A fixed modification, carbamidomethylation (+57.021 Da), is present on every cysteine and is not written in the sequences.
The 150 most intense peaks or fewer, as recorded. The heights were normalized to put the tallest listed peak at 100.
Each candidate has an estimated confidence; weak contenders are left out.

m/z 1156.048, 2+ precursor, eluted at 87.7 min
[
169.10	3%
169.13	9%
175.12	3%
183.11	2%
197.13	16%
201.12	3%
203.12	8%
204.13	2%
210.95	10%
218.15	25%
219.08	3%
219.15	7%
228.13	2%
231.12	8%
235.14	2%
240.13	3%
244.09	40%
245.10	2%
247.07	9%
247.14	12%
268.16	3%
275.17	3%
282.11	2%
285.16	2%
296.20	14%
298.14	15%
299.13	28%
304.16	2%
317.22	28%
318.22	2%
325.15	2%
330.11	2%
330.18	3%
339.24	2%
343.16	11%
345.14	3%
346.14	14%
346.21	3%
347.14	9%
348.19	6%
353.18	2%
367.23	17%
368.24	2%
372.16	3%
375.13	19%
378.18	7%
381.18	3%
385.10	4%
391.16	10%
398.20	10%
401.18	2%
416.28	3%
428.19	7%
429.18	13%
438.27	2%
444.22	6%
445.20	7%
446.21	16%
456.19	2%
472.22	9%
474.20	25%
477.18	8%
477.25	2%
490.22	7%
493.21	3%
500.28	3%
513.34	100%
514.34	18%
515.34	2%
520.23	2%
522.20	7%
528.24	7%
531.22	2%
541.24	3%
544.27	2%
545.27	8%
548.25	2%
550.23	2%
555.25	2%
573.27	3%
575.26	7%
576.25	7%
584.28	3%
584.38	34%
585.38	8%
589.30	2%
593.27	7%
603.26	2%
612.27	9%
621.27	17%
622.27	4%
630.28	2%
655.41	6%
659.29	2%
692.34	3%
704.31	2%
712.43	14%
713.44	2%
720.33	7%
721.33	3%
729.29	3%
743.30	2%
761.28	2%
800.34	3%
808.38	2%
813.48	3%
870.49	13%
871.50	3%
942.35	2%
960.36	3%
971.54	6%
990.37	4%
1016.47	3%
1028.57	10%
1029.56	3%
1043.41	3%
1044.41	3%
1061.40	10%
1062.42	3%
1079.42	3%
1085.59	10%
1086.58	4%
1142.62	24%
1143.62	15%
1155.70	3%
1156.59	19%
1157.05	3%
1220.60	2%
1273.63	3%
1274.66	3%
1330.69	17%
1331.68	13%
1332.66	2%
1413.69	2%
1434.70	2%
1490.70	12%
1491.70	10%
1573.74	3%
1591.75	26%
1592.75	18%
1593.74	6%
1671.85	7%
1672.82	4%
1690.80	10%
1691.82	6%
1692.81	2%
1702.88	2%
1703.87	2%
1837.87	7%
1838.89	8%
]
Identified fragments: {"218.15": "y2", "317.22": "y3", "416.28": "y4", "513.34": "y5", "584.38": "y6", "655.41": "y7", "712.43": "y8", "813.48": "y9", "870.49": "y10", "971.54": "y11", "1028.57": "y12", "1085.59": "y13", "1142.62": "y14", "1330.69": "y16", "1490.70": "y17", "1591.75": "y18", "1690.80": "y19", "1837.87": "y20", "244.09": "b3", "375.13": "b4", "474.20": "b5", "621.27": "b6", "720.33": "b7", "201.12": "y2-NH3", "1573.74": "y18-H2O", "1672.82": "y19-H2O", "456.19": "b5-H2O", "603.26": "b6-H2O", "347.14": "a4", "446.21": "a5", "593.27": "a6", "692.34": "a7", "169.10": "int AP", "169.13": "int PV-CO", "197.13": "int PV", "203.12": "int MV-CO", "219.08": "int DM-CO", "219.15": "int VF-CO", "231.12": "int MV", "240.13": "int AAP", "247.07": "int DM", "247.14": "int VF", "268.16": "int APV", "296.20": "int PVV", "330.18": "int FVT-H2O", "346.14": "int DMV", "346.21": "int VFV", "348.19": "int FVT", "367.23": "int APVV", "378.18": "int MVF", "493.21": "int DMVF", "245.10": "b3 isotope", "318.22": "y3 isotope", "368.24": "int APVV isotope", "514.34": "y5 isotope", "515.34": "y5 2nd isotope", "585.38": "y6 isotope", "713.44": "y8 isotope", "721.33": "b7 isotope", "871.50": "y10 isotope", "1029.56": "y12 isotope", "1143.62": "y14 isotope", "1491.70": "y17 isotope", "1592.75": "y18 isotope", "1593.74": "y18 2nd isotope"}
Interpretation: GADMVFVTCGMGGGTGTGAAPVVAK [very strong, 99%]
Chemical formula: C97H159N27O32S3
Calculated monoisotopic mass: 2310.0807 Da
Backbone bonds with an ion: 20 of 24
Observed mass: 2310.081 Da

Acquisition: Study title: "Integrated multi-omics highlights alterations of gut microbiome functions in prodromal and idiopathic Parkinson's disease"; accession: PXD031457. Sample conditions: organism: human gut metagenome; material: feces. The peptides result from digestion with trypsin. The instrument used was Q Exactive HF.